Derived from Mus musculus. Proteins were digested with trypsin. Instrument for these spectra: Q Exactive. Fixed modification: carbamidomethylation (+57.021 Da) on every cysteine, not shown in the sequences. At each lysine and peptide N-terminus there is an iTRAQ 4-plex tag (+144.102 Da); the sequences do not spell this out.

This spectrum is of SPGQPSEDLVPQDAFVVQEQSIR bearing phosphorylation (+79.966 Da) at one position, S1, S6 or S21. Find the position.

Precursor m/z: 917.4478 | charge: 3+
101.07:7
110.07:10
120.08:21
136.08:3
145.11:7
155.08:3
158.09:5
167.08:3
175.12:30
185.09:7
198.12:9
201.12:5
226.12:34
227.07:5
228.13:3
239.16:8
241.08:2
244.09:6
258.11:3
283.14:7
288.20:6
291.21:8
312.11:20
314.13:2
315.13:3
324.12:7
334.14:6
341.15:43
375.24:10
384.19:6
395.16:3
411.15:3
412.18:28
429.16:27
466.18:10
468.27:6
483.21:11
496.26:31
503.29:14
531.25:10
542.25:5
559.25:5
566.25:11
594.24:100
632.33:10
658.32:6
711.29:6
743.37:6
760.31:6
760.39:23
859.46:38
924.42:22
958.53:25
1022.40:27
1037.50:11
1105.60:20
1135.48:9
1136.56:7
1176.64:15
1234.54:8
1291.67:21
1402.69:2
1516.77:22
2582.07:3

The observation of b1 at 312.11, b3 at 466.18 and b4 at 594.24 is consistent with S1 and inconsistent with S6. Evidence: b4 at 594.24, y7 at 859.46 and b8 at 1022.40. Fits S1. Does not fit S21. The modification resides on S1; written in full, S(ph)PGQPSEDLVPQDAFVVQEQSIR.

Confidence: firm, 99%
Ion assignments:
mz,ion
101.07,Imm-Q
120.08,Imm-F
145.11,tag ion
155.08,internal PG
158.09,y1-NH3
167.08,internal PS-H2O
175.12,y1
185.09,internal PS
198.12,internal QP-CO
201.12,internal SI
226.12,internal QP
228.13,internal VQ
244.09,internal QD
258.11,internal QE
283.14,internal PGQ
288.20,y2
312.11,b1
314.13,internal PSE
315.13,internal QDA
334.14,internal DAF
341.15,internal PQD
375.24,y3
412.18,internal PQDA
429.16,internal PSED
466.18,b3
496.26,b4-H3PO4
503.29,y4
542.25,internal PSEDL
559.25,internal PQDAF
566.25,a4
594.24,b4
632.33,y5
658.32,internal PQDAFV
743.37,y6-NH3
760.31,b6-H2O
760.39,y6
859.46,y7
924.42,b8-H3PO4
958.53,y8
1022.40,b8
1037.50,b9-H3PO4
1105.60,y9
1135.48,b9
1136.56,b10-H3PO4
1176.64,y10
1234.54,b10
1291.67,y11
1402.69,y12-NH3
1516.77,y13